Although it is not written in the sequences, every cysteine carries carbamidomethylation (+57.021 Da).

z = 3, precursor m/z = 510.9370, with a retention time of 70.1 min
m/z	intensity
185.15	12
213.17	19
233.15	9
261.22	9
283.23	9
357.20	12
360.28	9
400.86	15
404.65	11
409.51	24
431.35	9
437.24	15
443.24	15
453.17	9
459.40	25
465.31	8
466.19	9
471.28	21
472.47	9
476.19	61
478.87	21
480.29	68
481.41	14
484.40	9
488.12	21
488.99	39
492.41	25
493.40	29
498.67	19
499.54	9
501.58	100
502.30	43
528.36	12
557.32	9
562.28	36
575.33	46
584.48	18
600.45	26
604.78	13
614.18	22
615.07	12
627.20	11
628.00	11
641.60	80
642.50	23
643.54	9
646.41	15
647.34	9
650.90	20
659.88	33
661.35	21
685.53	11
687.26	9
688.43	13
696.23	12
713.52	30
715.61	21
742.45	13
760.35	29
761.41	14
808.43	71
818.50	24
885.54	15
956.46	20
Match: IVVNMGVGDAVQNSK, near certain, 99%
Elemental formula: C64H111N19O22S
Precursor error: +1.3 ppm
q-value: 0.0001
Protein: Large ribosomal subunit protein uL5 (rplE, A6QJ80)
Organism: Staphylococcus aureus
Residues the ladder does not order: I1-V2, V3-M5, G8-D9, Q12-K15
Peak annotations: a2 at 185.15, b2 at 213.17, b7++ at 357.20, b9++ at 443.24, y9++ at 459.40, y4 at 476.19, b10++ or y10-H2O++ at 478.87, y10++ at 488.12, b11++ at 528.36, b5 at 557.32, y5 at 575.33, y6 at 646.41, y13++ at 659.88, b7 at 713.52, y8 at 818.50, b9 at 885.54, b10 at 956.46

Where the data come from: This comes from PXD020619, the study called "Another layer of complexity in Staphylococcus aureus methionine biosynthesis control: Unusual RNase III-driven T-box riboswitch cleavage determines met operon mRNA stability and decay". The sample analysed here came from Staphylococcus aureus subsp. aureus str. Newman. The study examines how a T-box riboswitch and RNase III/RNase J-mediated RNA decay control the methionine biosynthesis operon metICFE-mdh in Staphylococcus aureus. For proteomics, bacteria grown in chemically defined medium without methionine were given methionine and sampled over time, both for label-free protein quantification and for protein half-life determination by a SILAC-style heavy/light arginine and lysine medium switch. The protein sample was treated with trypsin for digestion. Fragmentation by CID. The fragment scans are low resolution (about ±0.5 m/z).